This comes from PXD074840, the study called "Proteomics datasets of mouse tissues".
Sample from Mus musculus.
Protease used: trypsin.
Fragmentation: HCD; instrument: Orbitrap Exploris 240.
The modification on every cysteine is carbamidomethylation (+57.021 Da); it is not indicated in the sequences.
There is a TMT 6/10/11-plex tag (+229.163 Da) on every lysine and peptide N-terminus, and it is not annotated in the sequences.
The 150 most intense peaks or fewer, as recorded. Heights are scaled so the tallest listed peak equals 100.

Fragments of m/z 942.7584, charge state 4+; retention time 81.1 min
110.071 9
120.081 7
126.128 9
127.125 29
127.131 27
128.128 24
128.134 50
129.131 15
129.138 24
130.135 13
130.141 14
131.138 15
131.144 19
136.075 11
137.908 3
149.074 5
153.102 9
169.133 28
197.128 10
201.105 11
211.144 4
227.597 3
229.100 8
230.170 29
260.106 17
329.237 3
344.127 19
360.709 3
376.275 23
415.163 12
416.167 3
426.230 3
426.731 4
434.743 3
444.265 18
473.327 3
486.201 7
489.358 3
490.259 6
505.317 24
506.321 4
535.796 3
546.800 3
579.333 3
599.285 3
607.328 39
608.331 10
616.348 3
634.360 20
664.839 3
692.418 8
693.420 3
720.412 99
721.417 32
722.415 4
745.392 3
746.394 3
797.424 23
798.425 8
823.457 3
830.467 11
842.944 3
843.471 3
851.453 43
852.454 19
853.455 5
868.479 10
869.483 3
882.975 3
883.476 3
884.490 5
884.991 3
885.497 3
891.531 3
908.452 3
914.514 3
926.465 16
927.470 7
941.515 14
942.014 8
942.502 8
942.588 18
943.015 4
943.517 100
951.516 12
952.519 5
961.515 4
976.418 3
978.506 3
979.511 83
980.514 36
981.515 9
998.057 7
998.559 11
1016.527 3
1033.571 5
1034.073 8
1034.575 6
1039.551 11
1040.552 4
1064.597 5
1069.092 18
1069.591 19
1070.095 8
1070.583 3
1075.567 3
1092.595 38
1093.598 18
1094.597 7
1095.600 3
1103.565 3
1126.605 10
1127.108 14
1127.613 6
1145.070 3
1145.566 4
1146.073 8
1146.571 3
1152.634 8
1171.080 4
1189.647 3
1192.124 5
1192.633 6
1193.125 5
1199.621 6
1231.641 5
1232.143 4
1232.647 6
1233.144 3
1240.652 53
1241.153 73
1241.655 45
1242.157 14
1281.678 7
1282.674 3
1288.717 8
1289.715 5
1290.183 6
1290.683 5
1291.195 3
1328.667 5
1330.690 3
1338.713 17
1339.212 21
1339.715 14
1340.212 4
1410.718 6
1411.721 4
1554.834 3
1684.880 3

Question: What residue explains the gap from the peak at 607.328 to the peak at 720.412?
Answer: gap=113.084; residue=leucine or isoleucine (L/I); residue mass=113.084

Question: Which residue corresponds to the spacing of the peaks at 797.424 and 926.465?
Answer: Gap 129.041: glutamate (E), residue mass 129.043.

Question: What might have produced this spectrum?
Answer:
- VDYIMQLPVPMDAALNKEELLEYEEK, firm

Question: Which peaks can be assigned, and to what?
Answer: 126.128 = reporter ion; 127.125 = reporter ion; 127.131 = reporter ion; 128.128 = reporter ion; 128.134 = reporter ion; 129.131 = reporter ion; 129.138 = reporter ion; 130.135 = reporter ion; 130.141 = reporter ion; 131.138 = reporter ion; 131.144 = reporter ion; 136.075 = imm Y; 169.133 = PV-CO internal; 197.128 = PV internal; 201.105 = PM-CO internal; 211.144 = LP internal; 229.100 = PM internal; 230.170 = whole tag; 260.106 = MQ internal; 329.237 = b1; 344.127 = PMD internal; 376.275 = y1; 415.163 = PMDA internal; 416.167 = PMDA internal 13C; 444.265 = b2; 486.201 = PMDAA internal; 505.317 = y2; 506.321 = y2 13C; 579.333 = a3; 599.285 = PMDAAL internal; 607.328 = b3; 608.331 = b3 13C; 616.348 = y3-H2O; 634.360 = y3; 692.418 = a4; 693.420 = a4 13C; 720.412 = b4; 721.417 = b4 13C; 722.415 = b4 13C2; 797.424 = y4; 798.425 = y4 13C; 823.457 = a5; 851.453 = b5; 852.454 = b5 13C; 853.455 = b5 13C2; 884.490 = y10 2+; 884.991 = y10 2+ 13C; 885.497 = y10 2+ 13C2; 908.452 = y5-H2O; 926.465 = y5; 927.470 = y5 13C; 951.516 = a6; 952.519 = a6 13C; 979.511 = b6; 980.514 = b6 13C; 981.515 = b6 13C2; 998.057 = y12 2+; 998.559 = y12 2+ 13C; 1033.571 = y13 2+; 1034.073 = y13 2+ 13C; 1034.575 = y13 2+ 13C2; 1039.551 = y6; 1040.552 = y6 13C; 1064.597 = a7; 1069.092 = y14 2+; 1069.591 = y14 2+ 13C; 1070.095 = y14 2+ 13C2; 1075.567 = b7-NH3; 1092.595 = b7; 1093.598 = b7 13C; 1094.597 = b7 13C2; 1095.600 = b7 13C3; 1126.605 = y15 2+; 1127.108 = y15 2+ 13C; 1127.613 = y15 2+ 13C2; 1152.634 = y7; 1189.647 = b8; 1192.124 = y16 2+; 1192.633 = y16 2+ 13C; 1193.125 = y16 2+ 13C2; 1231.641 = y17-H2O 2+; 1232.143 = y17-H2O 2+ 13C; 1232.647 = y17-H2O 2+ 13C2; 1233.144 = y17-H2O 2+ 13C3; 1240.652 = y17 2+; 1241.153 = y17 2+ 13C; 1241.655 = y17 2+ 13C2; 1242.157 = y17 2+ 13C3; 1281.678 = y8; 1282.674 = y8 13C; 1288.717 = b9; 1289.715 = b9 13C; 1290.183 = y18 2+; 1290.683 = y18 2+ 13C; 1291.195 = y18 2+ 13C2; 1338.713 = y19 2+; 1339.212 = y19 2+ 13C; 1339.715 = y19 2+ 13C2; 1340.212 = y19 2+ 13C3; 1410.718 = y9; 1411.721 = y9 13C

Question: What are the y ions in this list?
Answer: y1, y2, y3, y4, y5, y6, y7, y8, y9, y10, y12, y13, y14, y15, y16, y17, y18 and y19.

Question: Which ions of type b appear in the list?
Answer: b1, b2, b3, b4, b5, b6, b7, b8 and b9.

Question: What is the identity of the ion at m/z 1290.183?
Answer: What appears at m/z 1290.183 is y18 2+, namely the last 18 residues (VPMDAALNKEELLEYEEK), charge 2+.

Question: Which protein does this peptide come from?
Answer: Ubiquitin carboxyl-terminal hydrolase 5 (Usp5, P56399), residues 483 to 508.